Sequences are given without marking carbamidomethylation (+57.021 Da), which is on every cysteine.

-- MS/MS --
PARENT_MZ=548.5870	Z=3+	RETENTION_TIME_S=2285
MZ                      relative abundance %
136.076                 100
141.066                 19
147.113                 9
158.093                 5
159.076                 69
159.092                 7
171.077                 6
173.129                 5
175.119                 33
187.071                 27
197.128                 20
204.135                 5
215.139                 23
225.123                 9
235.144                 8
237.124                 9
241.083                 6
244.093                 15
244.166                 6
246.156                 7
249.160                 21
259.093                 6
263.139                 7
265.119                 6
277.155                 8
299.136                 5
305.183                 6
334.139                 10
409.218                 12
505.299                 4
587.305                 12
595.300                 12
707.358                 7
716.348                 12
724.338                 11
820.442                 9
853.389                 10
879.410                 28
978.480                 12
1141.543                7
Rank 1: DAGASTYVYEFQHR
Posterior probability: 99%
Next best: n/a
Mods: none
Molecular formula: C73H102N20O24
Monoisotopic mass: 1642.7376 Da
Taxon: Equus caballus
Residues whose order the peaks leave open: D1-A2, A4-T6, F11-H13
Marked peaks: {"imm(Y)": 136.076, "y1-NH3": 158.093, "a2": 159.076, "y1": 175.119, "b2": 187.071, "internal YV-CO": 235.144, "internal TY-CO": 237.124, "b3": 244.093, "internal YV": 263.139, "internal TY": 265.119, "y4": 587.305, "y5": 716.348, "y6": 879.410, "y7": 978.480, "y8": 1141.543}

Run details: The sample was prepared from Equus caballus. Experimental condition: material: synovial fluid; health: osteochondrosis; extract: ProteoMiner low-abundance protein enrichment, on-bead tryptic digest. Enzyme: trypsin. Data acquired on Q Exactive.